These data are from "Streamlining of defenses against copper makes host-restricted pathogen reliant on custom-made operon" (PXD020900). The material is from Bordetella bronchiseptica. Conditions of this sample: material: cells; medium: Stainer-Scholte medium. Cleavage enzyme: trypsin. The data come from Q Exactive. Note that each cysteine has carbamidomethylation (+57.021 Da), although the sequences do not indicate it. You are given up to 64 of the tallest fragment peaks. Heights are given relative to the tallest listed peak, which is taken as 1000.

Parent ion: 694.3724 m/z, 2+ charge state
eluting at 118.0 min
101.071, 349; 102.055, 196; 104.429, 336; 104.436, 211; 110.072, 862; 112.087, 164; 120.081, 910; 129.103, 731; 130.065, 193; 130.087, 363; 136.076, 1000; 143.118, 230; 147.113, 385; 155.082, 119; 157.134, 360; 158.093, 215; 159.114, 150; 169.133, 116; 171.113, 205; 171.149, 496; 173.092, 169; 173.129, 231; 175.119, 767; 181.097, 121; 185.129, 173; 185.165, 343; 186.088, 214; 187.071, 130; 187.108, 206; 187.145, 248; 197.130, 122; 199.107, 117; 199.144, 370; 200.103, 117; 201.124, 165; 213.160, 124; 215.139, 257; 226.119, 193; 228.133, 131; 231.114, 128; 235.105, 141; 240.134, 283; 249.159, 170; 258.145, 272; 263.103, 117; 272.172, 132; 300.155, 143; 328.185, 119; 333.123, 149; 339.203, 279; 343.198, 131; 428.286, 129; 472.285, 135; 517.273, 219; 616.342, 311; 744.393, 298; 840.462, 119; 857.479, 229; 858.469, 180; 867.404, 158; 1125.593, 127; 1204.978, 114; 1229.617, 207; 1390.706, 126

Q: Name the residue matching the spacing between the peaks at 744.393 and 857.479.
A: Gap of 113.086 observed, consistent with residue mass 113.084 for leucine or isoleucine (L/I).

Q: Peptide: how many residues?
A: Residues: 13.

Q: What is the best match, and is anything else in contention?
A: VVANM(+15.99)LQVAGVDR, 0.99

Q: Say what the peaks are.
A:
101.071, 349 imm(Q); 102.055, 196 none; 104.429, 336 none; 104.436, 211 none; 110.072, 862 none; 112.087, 164 imm(R-NH3); 120.081, 910 none; 129.103, 731 none; 130.065, 193 none; 130.087, 363 none; 136.076, 1000 none; 143.118, 230 none; 147.113, 385 none; 155.082, 119 none; 157.134, 360 none; 158.093, 215 y1-NH3; 159.114, 150 none; 169.133, 116 none; 171.113, 205 none; 171.149, 496 a2; 173.092, 169 none; 173.129, 231 none; 175.119, 767 y1; 181.097, 121 none; 185.129, 173 none; 185.165, 343 none; 186.088, 214 none; 187.071, 130 none; 187.108, 206 none; 187.145, 248 none; 197.130, 122 none; 199.107, 117 none; 199.144, 370 b2; 200.103, 117 none; 201.124, 165 none; 213.160, 124 none; 215.139, 257 none; 226.119, 193 none; 228.133, 131 none; 231.114, 128 none; 235.105, 141 none; 240.134, 283 none; 249.159, 170 none; 258.145, 272 none; 263.103, 117 none; 272.172, 132 none; 300.155, 143 none; 328.185, 119 none; 333.123, 149 none; 339.203, 279 none; 343.198, 131 none; 428.286, 129 none; 472.285, 135 none; 517.273, 219 y5; 616.342, 311 y6; 744.393, 298 y7; 840.462, 119 y8-NH3; 857.479, 229 y8; 858.469, 180 none; 867.404, 158 none; 1125.593, 127 none; 1204.978, 114 none; 1229.617, 207 none; 1390.706, 126 none